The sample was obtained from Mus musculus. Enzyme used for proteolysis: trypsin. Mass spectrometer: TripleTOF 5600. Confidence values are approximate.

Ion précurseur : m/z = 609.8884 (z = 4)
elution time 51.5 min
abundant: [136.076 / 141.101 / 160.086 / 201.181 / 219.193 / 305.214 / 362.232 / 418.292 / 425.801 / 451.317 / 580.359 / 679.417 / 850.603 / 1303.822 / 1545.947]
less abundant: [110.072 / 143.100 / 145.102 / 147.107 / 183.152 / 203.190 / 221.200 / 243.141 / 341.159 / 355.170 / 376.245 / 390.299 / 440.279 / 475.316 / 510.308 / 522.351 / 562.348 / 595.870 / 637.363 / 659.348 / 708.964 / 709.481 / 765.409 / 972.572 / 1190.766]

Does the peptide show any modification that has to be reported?
Yes, it carries an iTRAQ 8-plex tag on the N-terminus, an iTRAQ 8-plex tag on K2 and an iTRAQ 8-plex tag on K13.

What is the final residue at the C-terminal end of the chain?
Lysine, written K.

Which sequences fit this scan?
#1 [iTRAQ8plex]-LK[iTRAQ8plex]PWGLLEVLVEK[iTRAQ8plex]: firm

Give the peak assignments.
451.317: y1, 580.359: y2, 679.417: y3, 418.292: b1, 850.603: b2, 425.801: b2^2, 1190.766: b5, 595.870: b5^2, 1303.822: b6, 708.964: b7^2, 1545.947: b8, 562.348: y2-18, 390.299: a1, 341.159: int(PWG), 305.214: tag ion

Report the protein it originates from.
SRSF protein kinase 1 (Srpk1, O70551), residues 596 to 608.